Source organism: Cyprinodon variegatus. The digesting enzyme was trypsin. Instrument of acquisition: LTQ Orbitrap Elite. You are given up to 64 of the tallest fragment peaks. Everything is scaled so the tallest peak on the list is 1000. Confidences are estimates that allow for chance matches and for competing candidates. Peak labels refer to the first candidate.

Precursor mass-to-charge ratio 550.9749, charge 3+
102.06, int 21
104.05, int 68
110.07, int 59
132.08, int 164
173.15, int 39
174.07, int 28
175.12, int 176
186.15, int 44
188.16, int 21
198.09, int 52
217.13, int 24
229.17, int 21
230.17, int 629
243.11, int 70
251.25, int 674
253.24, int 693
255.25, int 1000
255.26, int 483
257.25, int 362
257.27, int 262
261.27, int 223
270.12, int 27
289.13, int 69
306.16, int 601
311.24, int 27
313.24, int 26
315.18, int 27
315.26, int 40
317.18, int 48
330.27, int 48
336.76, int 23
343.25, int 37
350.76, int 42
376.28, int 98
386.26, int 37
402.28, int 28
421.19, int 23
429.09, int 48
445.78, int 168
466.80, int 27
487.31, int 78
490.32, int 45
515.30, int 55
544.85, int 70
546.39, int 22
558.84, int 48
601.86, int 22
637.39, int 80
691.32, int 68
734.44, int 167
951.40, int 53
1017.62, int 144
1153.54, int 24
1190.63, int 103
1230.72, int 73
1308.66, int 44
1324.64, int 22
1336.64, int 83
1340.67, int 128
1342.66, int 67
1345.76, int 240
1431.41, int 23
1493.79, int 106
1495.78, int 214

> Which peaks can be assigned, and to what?
y1 +R 175.12 | y2 +M 306.16 | y3 +D 421.19 | y6 +GVN 691.32 | y8 +ME 951.40 | y9 +K(+229.16) 1308.66 | b1 +(+229.16)-L 343.25 | b2^2+ +K(+229.16) 350.76 | b5 +MEG 1017.62 | b6^2+ +V 558.84 | b7 +N 1230.72 | b8 +D 1345.76 | y2-17 289.13 | a1 315.26 | imm E 102.06 | imm M 104.05 | intact tag 230.17

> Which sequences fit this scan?
(+229.16)-LK(+229.16)MEGVNDMR - 99%

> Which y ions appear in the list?
y1, y2, y3, y6, y8 and y9.